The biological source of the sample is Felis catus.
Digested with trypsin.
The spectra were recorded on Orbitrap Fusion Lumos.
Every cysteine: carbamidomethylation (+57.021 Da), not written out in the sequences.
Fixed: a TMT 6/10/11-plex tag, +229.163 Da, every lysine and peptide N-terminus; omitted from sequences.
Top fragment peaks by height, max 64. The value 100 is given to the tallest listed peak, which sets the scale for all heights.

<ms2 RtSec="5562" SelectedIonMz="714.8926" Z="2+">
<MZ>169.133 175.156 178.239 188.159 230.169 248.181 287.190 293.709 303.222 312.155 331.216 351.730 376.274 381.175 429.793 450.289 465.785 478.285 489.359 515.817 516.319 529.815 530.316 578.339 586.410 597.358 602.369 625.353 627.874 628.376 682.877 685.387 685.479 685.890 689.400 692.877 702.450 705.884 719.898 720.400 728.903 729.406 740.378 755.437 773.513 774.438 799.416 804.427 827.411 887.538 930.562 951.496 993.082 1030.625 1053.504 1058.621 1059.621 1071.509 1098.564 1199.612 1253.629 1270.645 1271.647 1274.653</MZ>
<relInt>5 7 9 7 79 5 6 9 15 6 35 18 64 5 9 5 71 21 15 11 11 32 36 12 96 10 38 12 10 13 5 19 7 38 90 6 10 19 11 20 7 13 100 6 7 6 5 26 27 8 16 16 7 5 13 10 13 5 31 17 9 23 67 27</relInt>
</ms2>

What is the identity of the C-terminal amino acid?
Lysine (K).

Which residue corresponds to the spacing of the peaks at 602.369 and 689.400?
Observed 87.031, residue mass 87.032, matched to serine (S).

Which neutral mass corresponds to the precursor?
A neutral mass of 1427.771 Da follows from (m/z − 1.00728) × 2.

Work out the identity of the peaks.
376.27 y1, 602.37 y3, 689.40 y4, 804.43 y5, 951.50 y6, 1098.56 y7, 331.22 b1, 478.29 b2, 625.35 b3, 740.38 b4, 827.41 b5, 1053.50 b7, 303.22 a1, 450.29 a2, 597.36 a3, 799.42 a5, 705.88 prec-H2O^2, 230.17 tag ion

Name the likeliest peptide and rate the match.
TFFDSPEK (99%)

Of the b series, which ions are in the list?
b1, b2, b3, b4, b5 and b7.